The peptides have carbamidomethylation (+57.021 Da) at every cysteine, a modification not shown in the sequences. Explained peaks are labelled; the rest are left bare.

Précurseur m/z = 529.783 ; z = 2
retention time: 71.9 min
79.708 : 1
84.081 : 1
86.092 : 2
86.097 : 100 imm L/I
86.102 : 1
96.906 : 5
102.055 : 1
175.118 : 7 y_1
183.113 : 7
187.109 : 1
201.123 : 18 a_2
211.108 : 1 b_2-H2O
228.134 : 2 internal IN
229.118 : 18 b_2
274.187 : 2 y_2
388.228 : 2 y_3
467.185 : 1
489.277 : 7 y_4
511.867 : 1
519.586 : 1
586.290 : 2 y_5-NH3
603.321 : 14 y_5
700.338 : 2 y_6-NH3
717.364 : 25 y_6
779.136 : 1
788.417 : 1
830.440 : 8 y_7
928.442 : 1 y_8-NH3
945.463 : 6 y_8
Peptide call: IDINNTNVR
ID confidence: 85%
Not ruled out: IDLNNTNVR (prob. 15%)
The I/L forms fit the peaks equally well.
Molecular formula: C43H75N15O16
Theoretical neutral mass: 1057.5516 Da
Backbone bonds with an ion: 8 of 8
Precursor neutral mass: 1057.551 Da
Order not fixed by the main ion series: none

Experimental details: Digestion of the proteins employed trypsin. Spectra were acquired by HCD fragmentation; the instrument was Q Exactive.